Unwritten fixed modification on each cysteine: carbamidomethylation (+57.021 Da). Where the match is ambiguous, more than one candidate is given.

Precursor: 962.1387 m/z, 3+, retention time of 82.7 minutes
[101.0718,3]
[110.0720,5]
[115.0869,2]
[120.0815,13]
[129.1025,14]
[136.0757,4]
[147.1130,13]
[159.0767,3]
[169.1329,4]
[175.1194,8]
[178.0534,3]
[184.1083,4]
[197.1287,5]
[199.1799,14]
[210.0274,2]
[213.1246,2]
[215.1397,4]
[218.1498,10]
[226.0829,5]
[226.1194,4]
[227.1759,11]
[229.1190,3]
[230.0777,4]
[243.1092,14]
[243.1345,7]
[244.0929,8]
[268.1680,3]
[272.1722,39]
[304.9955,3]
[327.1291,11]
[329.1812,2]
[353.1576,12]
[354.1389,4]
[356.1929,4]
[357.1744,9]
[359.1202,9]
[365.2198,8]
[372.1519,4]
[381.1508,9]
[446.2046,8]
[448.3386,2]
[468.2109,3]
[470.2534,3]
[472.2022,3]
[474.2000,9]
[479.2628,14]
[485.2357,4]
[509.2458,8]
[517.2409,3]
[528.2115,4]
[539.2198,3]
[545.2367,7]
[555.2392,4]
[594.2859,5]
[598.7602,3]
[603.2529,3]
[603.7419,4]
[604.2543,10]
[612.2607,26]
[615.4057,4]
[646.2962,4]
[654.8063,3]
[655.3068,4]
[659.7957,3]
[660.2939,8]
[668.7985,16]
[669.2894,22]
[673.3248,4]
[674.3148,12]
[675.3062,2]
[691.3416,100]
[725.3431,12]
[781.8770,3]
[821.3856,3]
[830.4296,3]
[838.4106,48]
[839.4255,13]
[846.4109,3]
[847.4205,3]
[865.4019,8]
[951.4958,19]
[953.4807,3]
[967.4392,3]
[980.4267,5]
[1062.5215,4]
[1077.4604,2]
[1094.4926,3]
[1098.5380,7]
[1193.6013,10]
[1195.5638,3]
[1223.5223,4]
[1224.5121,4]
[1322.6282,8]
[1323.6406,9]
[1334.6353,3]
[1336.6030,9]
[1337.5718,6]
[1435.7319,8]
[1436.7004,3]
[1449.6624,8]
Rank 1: DAGHKCPVDNEILLENQLFPDNFAK
Probability correct: 0.99
Mods: only the fixed ones; Mass error: +2.8 ppm; Bonds covered: 19 of 24
Matched peaks:
mz,ion
101.07,immonium Q
110.07,immonium H
120.08,immonium F
129.10,y1-H2O
147.11,y1
159.08,a2
169.13,int PV-CO
197.13,int PV
199.18,int IL-CO
215.14,int EI-CO
218.15,y2
226.08,b3-H2O
227.18,int IL
230.08,int DN
243.11,int NQ
243.13,int EI
244.09,b3
327.13,int PDN
353.16,a4
354.14,int ENQ-H2O
356.19,int NQL
357.17,int NEI
359.12,int DNE
365.22,y3
372.15,int ENQ
381.15,b4
472.20,int DNEI
474.20,int FPDN
479.26,y4
485.24,int LENQ
509.25,b5
539.22,b10-NH3++
545.24,int PDNFA
555.24,int PVDNE
594.29,y5
603.25,b11-H2O++
603.74,b11-NH3++
612.26,b11++
659.80,b12-H2O++
660.29,b12-NH3++
668.80,b12++
669.29,b6
673.32,y6-H2O
674.31,y6-NH3
691.34,y6
725.34,b13++
781.88,b14++
821.39,y7-NH3
838.41,y7
846.41,b15++
865.40,b8
951.50,y8
967.44,b17++
980.43,b9
1062.52,y9-NH3
1077.46,b10-NH3
1193.60,y10
1223.52,b11
1322.63,y11
1323.64,y11 isotope
1336.60,b12
1435.73,y12
1449.66,b13

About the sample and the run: The sample originates from Homo sapiens. Experimental condition: material: colon tissue; method: LC-MS/MS, Q Exactive HF. Digestion enzyme: trypsin. Fragmentation technique: HCD.